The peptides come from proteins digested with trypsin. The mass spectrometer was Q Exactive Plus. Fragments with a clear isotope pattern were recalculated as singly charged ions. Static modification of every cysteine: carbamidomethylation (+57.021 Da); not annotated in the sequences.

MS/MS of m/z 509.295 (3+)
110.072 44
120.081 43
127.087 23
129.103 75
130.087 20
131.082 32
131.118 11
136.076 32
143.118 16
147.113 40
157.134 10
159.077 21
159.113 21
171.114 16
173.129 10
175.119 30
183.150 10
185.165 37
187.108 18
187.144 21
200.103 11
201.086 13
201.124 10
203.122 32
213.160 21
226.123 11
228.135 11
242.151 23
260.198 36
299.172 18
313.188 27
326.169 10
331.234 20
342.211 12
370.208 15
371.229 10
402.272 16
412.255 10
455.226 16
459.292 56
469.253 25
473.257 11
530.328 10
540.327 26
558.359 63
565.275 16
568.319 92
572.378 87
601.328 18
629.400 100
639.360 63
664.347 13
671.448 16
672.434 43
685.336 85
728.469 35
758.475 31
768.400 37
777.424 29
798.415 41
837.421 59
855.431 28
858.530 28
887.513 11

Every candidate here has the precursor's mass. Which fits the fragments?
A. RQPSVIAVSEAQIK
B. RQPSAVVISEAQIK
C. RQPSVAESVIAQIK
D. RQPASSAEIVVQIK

Option C, RQPSVAESVIAQIK.

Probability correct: 99%
What each peak is: y1-H2O (129.103), y1-NH3 (130.087), y1 (147.113), b4-H2O++ (226.123), y2 (260.198), int. IAQ (313.188), y3-NH3 (371.229), int. VIAQ (412.255), y4 (459.292), b4 (469.253), a5 (540.327), b5 (568.319), y5 (572.378), b6 (639.360), y6 (671.448), y7 (758.475), b7 (768.400), b8-H2O (837.421), b8 (855.431), y8 (887.513)